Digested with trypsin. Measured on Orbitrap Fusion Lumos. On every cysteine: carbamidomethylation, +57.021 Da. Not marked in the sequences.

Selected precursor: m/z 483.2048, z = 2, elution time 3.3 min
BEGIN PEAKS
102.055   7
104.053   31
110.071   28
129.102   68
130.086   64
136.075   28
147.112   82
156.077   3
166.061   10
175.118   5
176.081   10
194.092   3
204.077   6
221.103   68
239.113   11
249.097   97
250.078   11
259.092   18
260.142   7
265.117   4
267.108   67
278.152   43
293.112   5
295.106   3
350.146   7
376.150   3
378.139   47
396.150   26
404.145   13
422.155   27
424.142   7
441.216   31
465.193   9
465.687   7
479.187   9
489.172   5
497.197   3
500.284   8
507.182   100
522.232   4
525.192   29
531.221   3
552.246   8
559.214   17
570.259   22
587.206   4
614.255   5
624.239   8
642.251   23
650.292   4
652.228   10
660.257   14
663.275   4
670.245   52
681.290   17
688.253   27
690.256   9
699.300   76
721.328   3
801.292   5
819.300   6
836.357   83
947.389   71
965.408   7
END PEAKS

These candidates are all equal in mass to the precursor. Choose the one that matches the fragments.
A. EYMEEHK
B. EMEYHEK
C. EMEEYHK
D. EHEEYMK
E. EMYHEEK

(D)

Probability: 99%
Fragment annotation:
m/z 102.055: a1
m/z 104.053: imm M
m/z 110.071: imm H
m/z 129.102: y1-H2O
m/z 130.086: y1-NH3
m/z 136.075: imm Y
m/z 147.112: y1
m/z 239.113: a2
m/z 249.097: b2-H2O
m/z 259.092: internal-EE
m/z 260.142: y2-H2O
m/z 265.117: internal-EY-CO
m/z 267.108: b2
m/z 278.152: y2
m/z 293.112: internal-EY
m/z 378.139: b3-H2O
m/z 396.150: b3
m/z 404.145: internal-EEY-H2O
m/z 422.155: internal-EEY
m/z 441.216: y3
m/z 497.197: a4
m/z 507.182: b4-H2O
m/z 525.192: b4
m/z 552.246: y4-H2O
m/z 559.214: internal-HEEY
m/z 570.259: y4
m/z 660.257: a5
m/z 670.245: b5-H2O
m/z 681.290: y5-H2O
m/z 688.253: b5
m/z 699.300: y5
m/z 801.292: b6-H2O
m/z 819.300: b6
m/z 836.357: y6